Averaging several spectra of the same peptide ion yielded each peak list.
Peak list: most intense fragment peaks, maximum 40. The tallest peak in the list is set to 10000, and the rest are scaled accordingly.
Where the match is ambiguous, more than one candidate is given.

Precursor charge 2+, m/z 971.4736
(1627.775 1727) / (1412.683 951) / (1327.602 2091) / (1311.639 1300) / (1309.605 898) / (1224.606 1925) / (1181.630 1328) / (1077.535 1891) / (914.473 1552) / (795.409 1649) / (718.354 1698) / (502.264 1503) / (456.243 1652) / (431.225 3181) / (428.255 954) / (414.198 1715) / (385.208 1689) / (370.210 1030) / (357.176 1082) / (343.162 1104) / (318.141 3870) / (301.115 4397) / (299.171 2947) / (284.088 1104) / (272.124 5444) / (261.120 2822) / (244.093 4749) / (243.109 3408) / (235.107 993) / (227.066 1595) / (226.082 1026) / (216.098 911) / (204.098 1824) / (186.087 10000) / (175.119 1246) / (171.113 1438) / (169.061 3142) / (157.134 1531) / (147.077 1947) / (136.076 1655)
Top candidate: GDVLADGPSTDLGELALGQN
Match probability: 90%
Modified residues: none; Formula: C81H132N22O33; Monoisotopic mass: 1940.9327 Da; Intensity explained: 63%
Ion assignments:
171.113  internal LG
186.087  internal GQ
243.109  y2-H2O
244.093  y2-NH3
261.120  y2
272.124  b3
299.171  internal LGQ
301.115  y3-NH3
318.141  y3
343.162  internal GPST
357.176  internal LADG
370.210  internal ALGQ
385.208  b4
414.198  y4-NH3
428.255  a5
431.225  y4
456.243  b5
502.264  y5
1327.602  b14

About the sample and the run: The biological source of the sample is Escherichia coli. Dissociation method: HCD.